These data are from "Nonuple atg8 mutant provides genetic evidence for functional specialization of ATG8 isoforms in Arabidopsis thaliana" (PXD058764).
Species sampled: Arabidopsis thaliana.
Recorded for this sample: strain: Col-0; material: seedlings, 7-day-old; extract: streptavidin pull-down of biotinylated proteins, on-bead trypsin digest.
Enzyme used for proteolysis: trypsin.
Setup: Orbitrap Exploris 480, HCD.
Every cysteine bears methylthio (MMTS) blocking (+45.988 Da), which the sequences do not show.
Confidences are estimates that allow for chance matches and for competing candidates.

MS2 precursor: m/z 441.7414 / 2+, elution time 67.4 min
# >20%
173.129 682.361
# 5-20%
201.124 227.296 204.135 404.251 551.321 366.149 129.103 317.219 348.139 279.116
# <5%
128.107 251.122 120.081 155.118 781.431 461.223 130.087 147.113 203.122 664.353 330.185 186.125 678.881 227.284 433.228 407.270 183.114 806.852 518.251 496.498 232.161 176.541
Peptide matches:
1) TVMFSLGK | 0.99
Elemental formula: C40H67N9O11S | Theoretical neutral mass: 881.4681 Da | Intensity explained: 88% | Precursor neutral mass: 881.468 Da | Stretches of unproven order: none
Annotation: 173.13 (a2), 682.36 (y6), 201.12 (b2), 204.14 (y2), 404.25 (y4), 551.32 (y5), 366.15 (int. MFS), 129.10 (y1-H2O), 317.22 (y3), 348.14 (int. MFS-H2O), 279.12 (int. MF), 251.12 (int. MF-CO), 120.08 (Imm-F), 781.43 (y7), 461.22 (b4-H2O), 130.09 (y1-NH3), 147.11 (y1), 664.35 (y6-H2O), 186.13 (y2-H2O), 433.23 (prec-NH3++), 183.11 (b2-H2O)